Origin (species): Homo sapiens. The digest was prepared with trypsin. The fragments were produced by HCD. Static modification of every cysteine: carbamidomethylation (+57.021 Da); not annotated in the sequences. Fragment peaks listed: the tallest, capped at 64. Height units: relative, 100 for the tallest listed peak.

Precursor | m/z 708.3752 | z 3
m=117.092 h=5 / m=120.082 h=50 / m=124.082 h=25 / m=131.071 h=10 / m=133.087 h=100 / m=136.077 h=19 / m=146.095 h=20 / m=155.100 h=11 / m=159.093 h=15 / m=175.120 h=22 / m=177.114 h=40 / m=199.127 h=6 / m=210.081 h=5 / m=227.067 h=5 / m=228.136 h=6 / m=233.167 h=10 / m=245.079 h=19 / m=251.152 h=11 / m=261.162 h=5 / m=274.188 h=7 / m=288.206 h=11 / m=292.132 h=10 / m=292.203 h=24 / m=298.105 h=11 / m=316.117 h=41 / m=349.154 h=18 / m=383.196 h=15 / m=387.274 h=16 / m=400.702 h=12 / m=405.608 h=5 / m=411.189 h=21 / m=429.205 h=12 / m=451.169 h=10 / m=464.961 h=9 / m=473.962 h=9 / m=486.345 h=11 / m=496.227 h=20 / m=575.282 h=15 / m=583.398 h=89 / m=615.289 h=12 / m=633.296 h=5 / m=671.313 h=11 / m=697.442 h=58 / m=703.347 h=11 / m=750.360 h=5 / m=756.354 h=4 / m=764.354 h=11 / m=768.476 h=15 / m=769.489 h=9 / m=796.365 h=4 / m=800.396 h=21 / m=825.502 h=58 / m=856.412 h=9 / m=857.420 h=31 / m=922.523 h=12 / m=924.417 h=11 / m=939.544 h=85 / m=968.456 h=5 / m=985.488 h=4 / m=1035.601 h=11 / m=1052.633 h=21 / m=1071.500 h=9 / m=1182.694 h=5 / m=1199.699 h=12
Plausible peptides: {"EDALFGYQFLNGANPVVLR": "secure, 99%"}
Elemental formula: C98H147N25O28; Precursor error: +9.0 ppm; Intensity explained: 60%; Precursor neutral mass: 2122.104 Da
Fragment annotation: [(583.398, "y5"), (939.544, "y9"), (825.502, "y8"), (697.442, "y6"), (120.082, "immonium F"), (316.117, "b3"), (292.203, "y5++"), (175.120, "y1"), (1052.633, "y10"), (411.189, "b4-H2O"), (496.227, "int. FGYQ"), (245.079, "b2"), (136.077, "immonium Y"), (349.154, "int. GYQ"), (387.274, "y3"), (768.476, "y7"), (1199.699, "y11"), (429.205, "b4"), (922.523, "y9-NH3"), (486.345, "y4"), (924.417, "b8"), (288.206, "y2"), (1035.601, "y10-NH3"), (298.105, "b3-H2O"), (292.132, "int. YQ"), (233.167, "int. LF-CO"), (228.136, "int. LN"), (633.296, "b6"), (227.067, "b2-H2O"), (261.162, "int. LF"), (796.365, "b7")]